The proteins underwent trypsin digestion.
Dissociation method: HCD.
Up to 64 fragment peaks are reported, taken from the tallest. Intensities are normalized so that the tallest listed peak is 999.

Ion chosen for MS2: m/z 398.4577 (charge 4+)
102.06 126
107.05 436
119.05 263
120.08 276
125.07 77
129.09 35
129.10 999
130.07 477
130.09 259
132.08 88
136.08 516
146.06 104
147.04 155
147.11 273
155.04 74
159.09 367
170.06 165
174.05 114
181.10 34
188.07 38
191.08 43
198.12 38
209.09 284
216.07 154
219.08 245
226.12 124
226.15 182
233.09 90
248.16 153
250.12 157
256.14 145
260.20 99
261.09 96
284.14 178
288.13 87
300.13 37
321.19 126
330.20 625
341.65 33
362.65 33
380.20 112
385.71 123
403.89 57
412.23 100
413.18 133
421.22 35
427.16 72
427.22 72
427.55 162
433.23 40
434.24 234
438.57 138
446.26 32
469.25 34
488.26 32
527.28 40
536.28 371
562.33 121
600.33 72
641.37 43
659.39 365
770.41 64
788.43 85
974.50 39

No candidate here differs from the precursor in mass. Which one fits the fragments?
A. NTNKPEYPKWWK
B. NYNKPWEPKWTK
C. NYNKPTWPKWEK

NYNKPWEPKWTK (B).

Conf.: near certain
Fragment annotation:
Imm-E 102.06
y1-H2O 129.10
y1-NH3 130.09
Imm-Y 136.08
y1 147.11
Imm-W 159.09
int. KP 226.15
y2 248.16
a2 250.12
int. PW-CO 256.14
b2-NH3 261.09
int. PW 284.14
int. WT 288.13
y5-H2O++ 321.19
y5++ 330.20
y6-H2O++ 385.71
int. KPW 412.23
int. PWE 413.18
y3 434.24
y10+++ 438.57
y8-H2O++ 527.28
y8++ 536.28
y4 562.33
y9++ 600.33
y5-H2O 641.37
y5 659.39
y6 788.43
y7 974.50